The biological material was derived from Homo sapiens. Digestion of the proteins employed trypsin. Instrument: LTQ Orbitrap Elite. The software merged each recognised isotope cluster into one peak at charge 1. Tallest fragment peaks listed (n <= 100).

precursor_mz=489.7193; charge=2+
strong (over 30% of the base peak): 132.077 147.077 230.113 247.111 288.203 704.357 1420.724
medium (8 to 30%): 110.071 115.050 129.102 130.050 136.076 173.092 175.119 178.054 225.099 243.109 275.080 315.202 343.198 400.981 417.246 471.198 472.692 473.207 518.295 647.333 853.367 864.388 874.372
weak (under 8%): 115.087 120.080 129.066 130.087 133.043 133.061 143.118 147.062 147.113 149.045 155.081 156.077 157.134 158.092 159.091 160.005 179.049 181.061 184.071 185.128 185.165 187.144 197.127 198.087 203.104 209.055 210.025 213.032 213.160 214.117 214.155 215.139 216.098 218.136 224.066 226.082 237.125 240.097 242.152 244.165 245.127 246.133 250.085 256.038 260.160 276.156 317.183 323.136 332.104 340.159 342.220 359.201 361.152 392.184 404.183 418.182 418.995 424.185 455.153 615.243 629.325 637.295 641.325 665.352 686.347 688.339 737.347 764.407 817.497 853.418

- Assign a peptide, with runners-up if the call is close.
  NC[Carbamidomethyl]GETELR
Confidence: confident, 99%
Alternatives: n/a

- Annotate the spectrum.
  y6 = 704.357, y2 = 288.203, y4 = 518.295, b2 = 275.080, y5 = 647.333, y1 = 175.119, y7 = 864.388, y3 = 417.246, y1-NH3 = 158.092, C(cam) immonium = 133.043, y5-H2O = 629.325, y6-H2O = 686.347, y7-NH3 2+ = 424.185, b3 = 332.104